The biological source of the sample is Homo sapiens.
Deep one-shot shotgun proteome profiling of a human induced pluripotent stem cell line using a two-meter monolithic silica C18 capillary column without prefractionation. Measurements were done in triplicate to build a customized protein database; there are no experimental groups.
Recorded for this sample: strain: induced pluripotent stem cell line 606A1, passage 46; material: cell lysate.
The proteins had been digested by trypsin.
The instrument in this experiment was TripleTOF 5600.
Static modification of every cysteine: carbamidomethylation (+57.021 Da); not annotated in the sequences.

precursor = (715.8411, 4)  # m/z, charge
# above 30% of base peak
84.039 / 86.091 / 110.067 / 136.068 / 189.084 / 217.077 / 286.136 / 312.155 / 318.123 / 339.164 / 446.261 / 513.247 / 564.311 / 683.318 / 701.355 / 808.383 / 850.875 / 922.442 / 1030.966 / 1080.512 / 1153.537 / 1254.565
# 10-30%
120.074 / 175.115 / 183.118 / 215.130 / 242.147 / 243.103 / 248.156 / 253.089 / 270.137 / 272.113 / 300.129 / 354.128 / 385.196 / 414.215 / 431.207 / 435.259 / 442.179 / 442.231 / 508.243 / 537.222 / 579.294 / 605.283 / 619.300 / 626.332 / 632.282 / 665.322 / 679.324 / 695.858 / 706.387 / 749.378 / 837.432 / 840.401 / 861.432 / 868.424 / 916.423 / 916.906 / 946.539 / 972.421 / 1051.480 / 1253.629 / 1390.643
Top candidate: STVDGLQVTQLNVDHTTENEDELFR, very likely
Cleavages seen: 9 of 24
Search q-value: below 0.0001
Protein: TGF-beta-activated kinase 1 and MAP3K7-binding protein 1 (TAB1, Q15750)
Protein positions: 193-217
Species: Homo sapiens
Precursor neutral mass: 2859.335 Da
Residues the ladder does not order: S1-T2, V3-Q7, T9-Q10, L11-D14, H15-T17, E20-D21, E22-R25
Assigned peaks: 189.084 -> b2, 564.311 -> y4, 701.355 -> b7, 808.383 -> y6, 850.875 -> y14-H2O^2, 916.423 -> y15^2, 922.442 -> y7, 1030.966 -> y17^2, 1051.480 -> y8, 1080.512 -> y18^2, 1390.643 -> y11